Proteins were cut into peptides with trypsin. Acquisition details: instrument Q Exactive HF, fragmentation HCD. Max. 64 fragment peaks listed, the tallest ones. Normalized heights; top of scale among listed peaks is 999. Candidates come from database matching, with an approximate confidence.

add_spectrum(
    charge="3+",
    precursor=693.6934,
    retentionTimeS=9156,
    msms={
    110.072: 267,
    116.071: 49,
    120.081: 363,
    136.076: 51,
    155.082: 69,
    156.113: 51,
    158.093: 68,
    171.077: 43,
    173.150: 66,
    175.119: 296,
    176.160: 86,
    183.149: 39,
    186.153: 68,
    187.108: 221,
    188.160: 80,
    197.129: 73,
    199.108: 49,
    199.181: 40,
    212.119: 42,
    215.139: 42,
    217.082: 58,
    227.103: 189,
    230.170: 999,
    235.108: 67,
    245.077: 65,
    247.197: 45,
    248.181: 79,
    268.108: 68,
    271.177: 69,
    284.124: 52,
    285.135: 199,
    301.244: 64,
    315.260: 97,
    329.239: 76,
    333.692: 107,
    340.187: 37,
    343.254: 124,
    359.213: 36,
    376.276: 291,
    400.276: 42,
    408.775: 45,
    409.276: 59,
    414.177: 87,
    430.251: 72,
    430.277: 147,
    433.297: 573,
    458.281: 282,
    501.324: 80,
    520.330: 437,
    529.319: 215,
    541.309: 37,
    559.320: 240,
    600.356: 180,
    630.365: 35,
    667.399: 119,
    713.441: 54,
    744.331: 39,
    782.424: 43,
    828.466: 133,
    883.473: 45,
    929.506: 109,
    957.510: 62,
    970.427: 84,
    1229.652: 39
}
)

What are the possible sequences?
FHEATTGPEILTDFSGK[+229.1629]
Estimated confidence: 99%

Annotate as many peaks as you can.
376.276 y1
433.297 y2
520.330 y3
667.399 y4
782.424 y5
883.473 y6
285.135 b2
414.177 b3
744.331 b7
970.427 b9
284.124 GPE internal
340.187 PEI internal
110.072 H immonium
120.081 F immonium
230.170 cleaved tag

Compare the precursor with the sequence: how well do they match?
The calculated m/z equals 693.6914; accordingly, the error equals +2.9 ppm.